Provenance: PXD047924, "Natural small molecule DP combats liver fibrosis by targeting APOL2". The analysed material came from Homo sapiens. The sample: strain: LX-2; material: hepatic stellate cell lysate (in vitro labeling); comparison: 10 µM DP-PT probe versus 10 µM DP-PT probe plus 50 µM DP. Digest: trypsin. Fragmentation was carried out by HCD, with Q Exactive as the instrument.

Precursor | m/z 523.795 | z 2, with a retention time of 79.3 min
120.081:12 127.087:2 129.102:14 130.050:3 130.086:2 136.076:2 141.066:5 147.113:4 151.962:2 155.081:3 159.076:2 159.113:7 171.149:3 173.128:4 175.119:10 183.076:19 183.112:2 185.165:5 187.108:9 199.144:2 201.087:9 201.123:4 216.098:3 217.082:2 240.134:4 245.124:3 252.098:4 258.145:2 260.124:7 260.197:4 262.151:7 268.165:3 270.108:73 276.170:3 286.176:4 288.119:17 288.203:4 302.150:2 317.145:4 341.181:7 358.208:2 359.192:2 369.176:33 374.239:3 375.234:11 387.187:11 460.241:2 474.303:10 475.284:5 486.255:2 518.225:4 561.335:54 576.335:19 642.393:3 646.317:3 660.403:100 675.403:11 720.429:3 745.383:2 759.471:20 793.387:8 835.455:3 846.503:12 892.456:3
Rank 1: (+42.01)-SASVVSVISR
How sure: 99%
Modified residues: acetylation on the N-terminus; Elemental formula: C44H79N13O16; Calculated mass: 1045.5768 Da; Bond coverage: 9 of 9; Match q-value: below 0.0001; Protein match: Dolichyl-diphosphooligosaccharide--protein glycosyltransferase subunit DAD1 (DAD1, P61803); Organism: Homo sapiens; Residues the ladder does not order: none
Labelled peaks:
m/z 175.119: y1 +R
m/z 262.151: y2 +S
m/z 375.234: y3 +I
m/z 474.303: y4 +V
m/z 561.335: y5 +S
m/z 660.403: y6 +V
m/z 759.471: y7 +V
m/z 846.503: y8 +S
m/z 130.050: b1 +(+42.01)-S
m/z 201.087: b2 +A
m/z 288.119: b3 +S
m/z 387.187: b4 +V
m/z 486.255: b5 +V
m/z 245.124: y2-NH3
m/z 358.208: y3-NH3
m/z 642.393: y6-H2O
m/z 183.076: b2-H2O
m/z 270.108: b3-H2O
m/z 369.176: b4-H2O
m/z 260.124: a3
m/z 359.192: a4
m/z 141.066: int AS-H2O
m/z 159.076: int AS
m/z 159.113: int SV-CO
m/z 171.149: int VV-CO
m/z 173.128: int IS-CO
m/z 183.112: int IS-H2O
m/z 187.108: int SV
m/z 199.144: int VV
m/z 201.123: int IS
m/z 240.134: int ASV-H2O
m/z 258.145: int ASV
m/z 268.165: int SVV-H2O
m/z 286.176: int SVV